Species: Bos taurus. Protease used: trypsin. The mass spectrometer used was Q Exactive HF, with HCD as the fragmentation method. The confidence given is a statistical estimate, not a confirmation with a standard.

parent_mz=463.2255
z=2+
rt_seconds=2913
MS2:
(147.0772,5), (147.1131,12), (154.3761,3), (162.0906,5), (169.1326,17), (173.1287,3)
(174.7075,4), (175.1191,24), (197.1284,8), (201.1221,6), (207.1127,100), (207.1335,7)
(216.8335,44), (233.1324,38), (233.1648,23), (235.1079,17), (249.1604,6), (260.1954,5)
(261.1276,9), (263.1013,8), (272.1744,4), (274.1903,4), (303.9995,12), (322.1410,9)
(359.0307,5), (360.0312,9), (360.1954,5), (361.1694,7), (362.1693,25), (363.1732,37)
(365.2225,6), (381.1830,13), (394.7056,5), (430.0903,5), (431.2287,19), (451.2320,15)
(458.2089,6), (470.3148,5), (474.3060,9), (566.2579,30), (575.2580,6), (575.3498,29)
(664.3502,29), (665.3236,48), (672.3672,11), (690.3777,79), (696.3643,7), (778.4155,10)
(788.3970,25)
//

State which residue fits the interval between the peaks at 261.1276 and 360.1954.
The step is 99.0678; valine (V) has residue mass 99.0684 and matches it.

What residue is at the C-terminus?
R (arginine).

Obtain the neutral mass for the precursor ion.
924.436 Da, from (m/z − 1.00728) × 2.

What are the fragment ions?
175.1191 -> y(1)+ +R | 451.2320 -> y(3)+ +FE | 566.2579 -> y(4)+ +D | 665.3236 -> y(5)+ +V | 778.4155 -> y(6)+ +L | 261.1276 -> b(2)+ +M(ox)L | 360.1954 -> b(3)+ +V | 197.1284 -> b(2)-CH4SO+ | 233.1324 -> a(2)+ | 431.2287 -> prec-CH4SO++ | 362.1693 -> int. VDF

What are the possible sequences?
{"M(ox)LVDFER": "99%"}

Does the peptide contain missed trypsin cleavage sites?
None.

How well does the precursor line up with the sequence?
Expected m/z 463.2260; deviation -1.1 ppm.

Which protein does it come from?
Enoyl-[acyl-carrier-protein] reductase, mitochondrial (MECR, Q7YS70), residues 174 to 180.